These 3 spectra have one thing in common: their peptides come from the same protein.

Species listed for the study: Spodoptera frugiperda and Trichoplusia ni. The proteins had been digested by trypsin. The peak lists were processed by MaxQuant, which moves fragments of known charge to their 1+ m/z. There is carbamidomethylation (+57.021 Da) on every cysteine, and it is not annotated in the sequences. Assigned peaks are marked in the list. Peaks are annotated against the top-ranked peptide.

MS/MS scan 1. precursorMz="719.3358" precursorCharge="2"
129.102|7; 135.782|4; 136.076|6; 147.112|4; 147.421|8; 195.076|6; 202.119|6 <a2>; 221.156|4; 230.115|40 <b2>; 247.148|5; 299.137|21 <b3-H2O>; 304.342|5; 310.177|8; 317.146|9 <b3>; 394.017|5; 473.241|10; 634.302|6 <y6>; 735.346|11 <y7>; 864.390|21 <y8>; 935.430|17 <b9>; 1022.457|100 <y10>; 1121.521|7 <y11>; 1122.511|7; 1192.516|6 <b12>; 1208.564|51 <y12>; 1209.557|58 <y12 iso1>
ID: TQSVSAETMAGEAR
Reliability: 99%

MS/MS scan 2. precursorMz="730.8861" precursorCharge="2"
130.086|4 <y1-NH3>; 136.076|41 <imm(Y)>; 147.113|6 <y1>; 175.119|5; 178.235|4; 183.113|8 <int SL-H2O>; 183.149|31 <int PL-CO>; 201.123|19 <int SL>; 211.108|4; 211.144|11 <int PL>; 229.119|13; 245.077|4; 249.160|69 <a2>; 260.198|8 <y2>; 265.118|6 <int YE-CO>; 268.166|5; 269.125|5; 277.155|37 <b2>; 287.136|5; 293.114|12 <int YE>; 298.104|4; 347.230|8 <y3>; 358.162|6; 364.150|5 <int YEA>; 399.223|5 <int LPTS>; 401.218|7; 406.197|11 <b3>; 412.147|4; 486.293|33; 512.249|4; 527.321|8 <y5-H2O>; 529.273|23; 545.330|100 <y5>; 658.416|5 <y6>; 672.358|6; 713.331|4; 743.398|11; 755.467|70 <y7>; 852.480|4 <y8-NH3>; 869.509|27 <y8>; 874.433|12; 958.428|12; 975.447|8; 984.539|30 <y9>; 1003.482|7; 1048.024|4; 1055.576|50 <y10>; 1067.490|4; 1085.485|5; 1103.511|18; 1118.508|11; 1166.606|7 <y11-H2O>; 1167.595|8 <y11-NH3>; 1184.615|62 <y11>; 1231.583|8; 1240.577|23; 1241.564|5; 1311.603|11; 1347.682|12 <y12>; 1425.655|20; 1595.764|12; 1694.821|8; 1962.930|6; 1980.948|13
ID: LYEADNPLPTSLK
Reliability: 99%

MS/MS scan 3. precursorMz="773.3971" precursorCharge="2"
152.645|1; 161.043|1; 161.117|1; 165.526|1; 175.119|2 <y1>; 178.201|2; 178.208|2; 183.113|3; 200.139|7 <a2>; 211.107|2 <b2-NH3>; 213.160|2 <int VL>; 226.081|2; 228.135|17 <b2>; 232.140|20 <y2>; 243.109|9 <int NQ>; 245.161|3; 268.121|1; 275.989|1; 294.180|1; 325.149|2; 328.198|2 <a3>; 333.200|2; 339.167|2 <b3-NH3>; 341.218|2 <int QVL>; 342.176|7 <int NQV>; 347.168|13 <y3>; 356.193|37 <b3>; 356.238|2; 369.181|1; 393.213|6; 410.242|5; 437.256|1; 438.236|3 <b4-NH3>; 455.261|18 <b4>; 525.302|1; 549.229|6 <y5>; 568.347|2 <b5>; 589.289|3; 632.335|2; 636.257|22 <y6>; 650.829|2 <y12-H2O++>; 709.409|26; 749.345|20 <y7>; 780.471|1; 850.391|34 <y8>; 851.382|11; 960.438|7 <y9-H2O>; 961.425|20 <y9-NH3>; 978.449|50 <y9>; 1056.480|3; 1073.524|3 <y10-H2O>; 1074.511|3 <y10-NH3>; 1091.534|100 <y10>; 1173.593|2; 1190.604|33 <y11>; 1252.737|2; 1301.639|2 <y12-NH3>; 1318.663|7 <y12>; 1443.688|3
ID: LNQVLQTLSSDDGR
Reliability: 99%

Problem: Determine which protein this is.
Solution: DmX-like protein 2 isoform X1 (LOC113503468, A0A7E5WLM7, Trichoplusia ni).